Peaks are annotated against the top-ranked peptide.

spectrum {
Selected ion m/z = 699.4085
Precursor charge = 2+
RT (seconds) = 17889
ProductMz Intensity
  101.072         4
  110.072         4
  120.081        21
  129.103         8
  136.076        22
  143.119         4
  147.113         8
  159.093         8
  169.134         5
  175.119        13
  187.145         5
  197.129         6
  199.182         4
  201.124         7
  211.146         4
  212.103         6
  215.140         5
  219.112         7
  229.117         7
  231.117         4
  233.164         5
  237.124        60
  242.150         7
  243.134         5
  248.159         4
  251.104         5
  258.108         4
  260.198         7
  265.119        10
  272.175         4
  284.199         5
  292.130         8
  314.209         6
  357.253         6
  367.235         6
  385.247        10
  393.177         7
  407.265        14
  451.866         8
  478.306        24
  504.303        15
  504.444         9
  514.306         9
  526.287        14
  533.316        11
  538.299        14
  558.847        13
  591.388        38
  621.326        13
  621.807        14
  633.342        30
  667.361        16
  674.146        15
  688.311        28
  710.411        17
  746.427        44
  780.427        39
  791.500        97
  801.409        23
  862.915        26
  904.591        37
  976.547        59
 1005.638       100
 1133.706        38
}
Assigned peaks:
  101.072 Imm-Q
  120.081 Imm-F
  129.103 y1-18
  136.076 Imm-Y
  147.113 y1
  187.145 internal TI-28
  197.129 internal TI-18
  201.124 internal IS
  215.140 internal TI
  219.112 internal AF
  237.124 a2
  260.198 y2
  265.119 b2
  292.130 internal YQ
  314.209 internal ISL
  385.247 internal SLLA
  393.177 b3
  407.265 y3
  478.306 y4
  591.388 y5
  791.500 y7
  904.591 y8
  1005.638 y9
  1133.706 y10
Plausible peptides:
#1 TYQTISLLAFLK	99%
Mods: none
Chemical formula: C67H108N14O18
Mass error: +4.2 ppm
Share of listed intensity explained: 51%
From protein: SWI/SNF-related matrix-associated actin-dependent regulator of chromatin, putative (BN1205_059090, A0A125YKZ7)
Residues: 289-300
Organism: Toxoplasma gondii
Neutral mass: 1396.802 Da
Order not shown by the fragments: T1-Y2, S6-L7

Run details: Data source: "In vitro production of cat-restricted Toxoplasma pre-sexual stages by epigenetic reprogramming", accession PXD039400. Species listed for the study: Homo sapiens and Toxoplasma gondii RH. The study tests whether the transcription factors AP2XII-1 and AP2XI-2 repress merozoite genes in Toxoplasma tachyzoites. Human fibroblasts were infected with an RH strain in which both factors carry auxin-inducible degrons. The cells were treated with indole-3-acetic acid for 24, 32 or 48 h or mock-treated, and whole-proteome changes were measured in three biological replicates per condition. Recorded for this sample: strain: RH AP2XII-1 mAID / AP2XI-2 mAID; material: infected human foreskin fibroblast cells; genotype: AP2XII-1 and AP2XI-2 conditional double knockdown (auxin-inducible degron); treatment: indole-3-acetic acid (AP2 depletion); time: 48 h; medium: DMEM with 10% fetal bovine serum. The peptides come from proteins digested with trypsin. The mass spectrometer used for acquisition was Q Exactive HF.